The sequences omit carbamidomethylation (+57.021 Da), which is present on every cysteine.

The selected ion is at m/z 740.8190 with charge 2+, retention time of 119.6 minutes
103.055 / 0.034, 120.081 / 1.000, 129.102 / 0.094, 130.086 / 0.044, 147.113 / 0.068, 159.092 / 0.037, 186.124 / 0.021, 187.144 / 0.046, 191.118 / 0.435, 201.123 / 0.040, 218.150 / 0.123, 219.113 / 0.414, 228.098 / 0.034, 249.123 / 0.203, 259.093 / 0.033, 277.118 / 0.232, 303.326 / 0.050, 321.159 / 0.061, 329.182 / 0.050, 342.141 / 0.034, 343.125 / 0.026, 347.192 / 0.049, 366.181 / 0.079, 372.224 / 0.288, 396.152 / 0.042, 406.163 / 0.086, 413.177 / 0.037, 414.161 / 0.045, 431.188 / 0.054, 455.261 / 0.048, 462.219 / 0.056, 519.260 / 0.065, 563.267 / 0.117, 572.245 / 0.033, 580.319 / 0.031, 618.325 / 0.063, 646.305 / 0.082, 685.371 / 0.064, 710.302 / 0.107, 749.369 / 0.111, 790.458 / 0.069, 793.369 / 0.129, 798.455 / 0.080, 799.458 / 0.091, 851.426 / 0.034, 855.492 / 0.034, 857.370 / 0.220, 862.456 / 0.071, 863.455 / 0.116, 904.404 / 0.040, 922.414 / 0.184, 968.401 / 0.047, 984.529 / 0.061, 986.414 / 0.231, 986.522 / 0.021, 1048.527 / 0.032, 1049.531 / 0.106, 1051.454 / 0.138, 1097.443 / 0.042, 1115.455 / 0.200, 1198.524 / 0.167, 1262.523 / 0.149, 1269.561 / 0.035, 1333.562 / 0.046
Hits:
1) FAFEEFM[Oxidation]TDEAK | 99%
Mods: oxidation on M7 | Formula: C67H93N13O23S | Monoisotopic mass: 1479.6228 Da | Precursor mass error: +0.4 ppm | Neutral mass: 1479.623 Da | Order not shown by the fragments: none
Labelled peaks: 147.113 y1+, 218.150 y2+, 347.192 y3+, 462.219 y4+, 563.267 y5+, 710.302 y6+, 857.370 y7+, 986.414 y8+, 1115.455 y9+, 1262.523 y10+, 1333.562 y11+, 219.113 b2+, 366.181 b3+, 129.102 y1-H2O+, 130.086 y1-NH3+, 201.123 y2-NH3+, 329.182 y3-H2O+, 646.305 y6-CH4SO+, 793.369 y7-CH4SO+, 922.414 y8-CH4SO+, 968.401 y8-H2O+, 1051.454 y9-CH4SO+, 1097.443 y9-H2O+, 1198.524 y10-CH4SO+, 1269.561 y11-CH4SO+, 191.118 a2+, 249.123 FE-CO internal, 259.093 EE internal, 277.118 FE internal, 406.163 FEE internal, 120.081 imm F

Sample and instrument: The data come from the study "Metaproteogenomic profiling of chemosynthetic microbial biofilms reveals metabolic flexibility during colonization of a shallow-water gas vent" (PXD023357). Recorded for this sample: organism: microbial mat metagenome (Epsilon- and Gammaproteobacteria); material: filamentous microbial biofilm; setting: shallow-water marine gas vent, about 3 m depth; extract: total protein, Laemmli buffer and urea, in-gel trypsin digest; method: label-free nanoLC-MS/MS, C18, Q Exactive HF, data-dependent acquisition. Proteolytic enzyme: trypsin.